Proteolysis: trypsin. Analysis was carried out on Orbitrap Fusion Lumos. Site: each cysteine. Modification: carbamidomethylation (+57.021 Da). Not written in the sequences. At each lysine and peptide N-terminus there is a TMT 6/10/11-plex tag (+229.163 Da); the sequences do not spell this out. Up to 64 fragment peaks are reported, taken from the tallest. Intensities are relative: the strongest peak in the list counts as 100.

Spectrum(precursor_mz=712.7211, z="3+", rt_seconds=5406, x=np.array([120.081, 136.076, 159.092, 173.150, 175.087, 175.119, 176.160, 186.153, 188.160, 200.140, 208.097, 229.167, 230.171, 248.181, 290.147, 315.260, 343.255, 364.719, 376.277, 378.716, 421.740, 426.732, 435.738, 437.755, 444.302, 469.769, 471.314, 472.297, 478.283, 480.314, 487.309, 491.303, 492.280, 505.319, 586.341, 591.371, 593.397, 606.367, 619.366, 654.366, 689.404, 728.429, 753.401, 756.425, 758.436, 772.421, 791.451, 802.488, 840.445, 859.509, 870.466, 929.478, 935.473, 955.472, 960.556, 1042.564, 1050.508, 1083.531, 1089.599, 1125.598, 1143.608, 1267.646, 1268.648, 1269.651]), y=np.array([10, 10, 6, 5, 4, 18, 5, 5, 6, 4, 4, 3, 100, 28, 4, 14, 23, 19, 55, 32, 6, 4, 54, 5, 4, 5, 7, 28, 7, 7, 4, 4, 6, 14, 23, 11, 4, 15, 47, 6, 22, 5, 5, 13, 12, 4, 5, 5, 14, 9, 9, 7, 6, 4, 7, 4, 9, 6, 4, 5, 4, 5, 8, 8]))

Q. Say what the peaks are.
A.
120.08 imm F
230.17 intact tag
315.26 a1
343.26 b1
376.28 y1
378.72 b4 2+
426.73 b5-H2O 2+
435.74 b5 2+
444.30 a2
472.30 b2
487.31 y2-H2O
492.28 b6 2+
505.32 y2
591.37 a3
606.37 y3
619.37 b3
689.40 y4-CH4SO
728.43 a4
753.40 y4
756.43 b4
802.49 y5-CH4SO
859.51 y6-CH4SO
870.47 b5
960.56 y7-CH4SO
1089.60 y8-CH4SO

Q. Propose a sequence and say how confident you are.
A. LEFHNIETGIM(+15.99)TEK
Confidence: 0.99
Another precursor seems to contribute: IQDWYDK (2+, m/z 713.39): b2 471.31, y2 491.30, b3 586.34, y3 654.37, b4 772.42, y4 840.45, y5 955.47, b6 1050.51, y6 1083.53